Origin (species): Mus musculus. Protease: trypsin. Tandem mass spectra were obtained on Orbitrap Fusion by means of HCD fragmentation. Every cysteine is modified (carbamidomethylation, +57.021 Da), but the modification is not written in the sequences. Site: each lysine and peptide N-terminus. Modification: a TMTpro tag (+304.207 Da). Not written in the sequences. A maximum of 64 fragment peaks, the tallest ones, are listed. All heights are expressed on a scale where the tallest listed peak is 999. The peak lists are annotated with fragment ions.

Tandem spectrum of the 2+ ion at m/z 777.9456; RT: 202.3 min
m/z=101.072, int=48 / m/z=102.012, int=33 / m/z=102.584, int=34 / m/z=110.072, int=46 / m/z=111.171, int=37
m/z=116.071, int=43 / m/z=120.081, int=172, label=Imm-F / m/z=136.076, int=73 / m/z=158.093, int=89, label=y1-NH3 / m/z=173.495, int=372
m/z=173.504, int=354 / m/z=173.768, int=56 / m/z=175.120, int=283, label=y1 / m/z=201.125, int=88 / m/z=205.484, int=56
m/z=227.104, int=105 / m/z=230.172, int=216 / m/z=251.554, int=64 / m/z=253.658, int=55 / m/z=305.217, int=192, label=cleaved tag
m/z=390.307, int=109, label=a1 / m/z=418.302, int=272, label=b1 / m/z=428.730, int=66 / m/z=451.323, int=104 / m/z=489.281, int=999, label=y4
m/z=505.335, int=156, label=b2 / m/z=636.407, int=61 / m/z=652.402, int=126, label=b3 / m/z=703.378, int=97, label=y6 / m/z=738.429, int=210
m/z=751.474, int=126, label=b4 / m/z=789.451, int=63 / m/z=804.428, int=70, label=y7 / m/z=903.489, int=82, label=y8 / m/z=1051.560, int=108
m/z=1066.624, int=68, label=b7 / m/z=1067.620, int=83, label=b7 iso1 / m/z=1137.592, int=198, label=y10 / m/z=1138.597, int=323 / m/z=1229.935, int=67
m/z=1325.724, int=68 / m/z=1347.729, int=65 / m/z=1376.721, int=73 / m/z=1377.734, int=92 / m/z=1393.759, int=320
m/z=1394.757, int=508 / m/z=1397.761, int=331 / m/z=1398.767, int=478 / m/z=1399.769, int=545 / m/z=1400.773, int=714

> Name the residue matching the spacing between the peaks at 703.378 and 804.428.
Subtraction gives 101.050, which matches the residue mass of threonine (T) (101.048).

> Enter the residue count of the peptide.
Its length is 11 residues.

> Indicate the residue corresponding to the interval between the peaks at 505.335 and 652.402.
Delta = 147.067; match: phenylalanine (F) (residue mass 147.068).

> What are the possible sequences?
LSFVTVDSNLR, almost certain, 99%

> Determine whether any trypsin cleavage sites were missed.
There are none.